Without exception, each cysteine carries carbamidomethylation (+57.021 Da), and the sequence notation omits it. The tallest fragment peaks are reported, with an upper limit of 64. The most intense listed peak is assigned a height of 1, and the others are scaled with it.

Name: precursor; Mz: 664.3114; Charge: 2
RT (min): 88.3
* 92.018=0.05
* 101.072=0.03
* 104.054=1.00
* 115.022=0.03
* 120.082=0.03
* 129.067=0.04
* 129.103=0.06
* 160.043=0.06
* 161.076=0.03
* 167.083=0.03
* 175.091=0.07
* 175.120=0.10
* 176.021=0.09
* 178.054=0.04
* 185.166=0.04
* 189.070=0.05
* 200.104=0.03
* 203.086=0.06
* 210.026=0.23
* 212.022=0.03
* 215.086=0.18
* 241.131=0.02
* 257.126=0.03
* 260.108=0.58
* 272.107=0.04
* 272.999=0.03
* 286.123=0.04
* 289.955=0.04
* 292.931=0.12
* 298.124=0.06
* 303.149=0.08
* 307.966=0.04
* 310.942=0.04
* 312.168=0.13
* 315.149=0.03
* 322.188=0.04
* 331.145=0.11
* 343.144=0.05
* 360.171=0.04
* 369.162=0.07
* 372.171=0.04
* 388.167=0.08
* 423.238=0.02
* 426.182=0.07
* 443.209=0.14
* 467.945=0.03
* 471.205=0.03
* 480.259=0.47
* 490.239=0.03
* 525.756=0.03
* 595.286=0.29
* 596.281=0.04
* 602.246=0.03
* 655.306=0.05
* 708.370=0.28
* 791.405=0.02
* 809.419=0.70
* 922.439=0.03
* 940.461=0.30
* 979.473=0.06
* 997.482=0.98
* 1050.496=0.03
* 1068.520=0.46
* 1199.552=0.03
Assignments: y(1) +R (175.120); y(2) +F (322.188); y(3) +T (423.238); y(4) +G (480.259); y(5) +D (595.286); y(6) +I (708.370); y(7) +T (809.419); y(8) +M (940.461); y(9) +G (997.482); y(10) +A (1068.520); y(11) +M (1199.552); b(2) +AG (129.067); b(3) +M (260.108); b(4) +A (331.145); b(5) +G (388.167); y(7)-H2O (791.405); y(9)-H2O (979.473); y(9)-H2O 2+ (490.239); y(10)-H2O 2+ (525.756); b(7)-H2O (602.246); a(2) (101.072); a(4) (303.149); a(5) (360.171); parent-H2O 2+ (655.306); int(GM-CO) (161.076); int(MA-CO) (175.091); int(GM) (189.070); int(MA) (203.086); imm. M (104.054); imm. F (120.082)
Shortlist:
* AGMAGMTIDGTFR (secure)
Mods: none | Chemical formula: C55H90N16O18S2 | Cleavages seen: 11 of 12 | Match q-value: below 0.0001

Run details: The sample was digested using trypsin. Spectra were acquired on Q Exactive.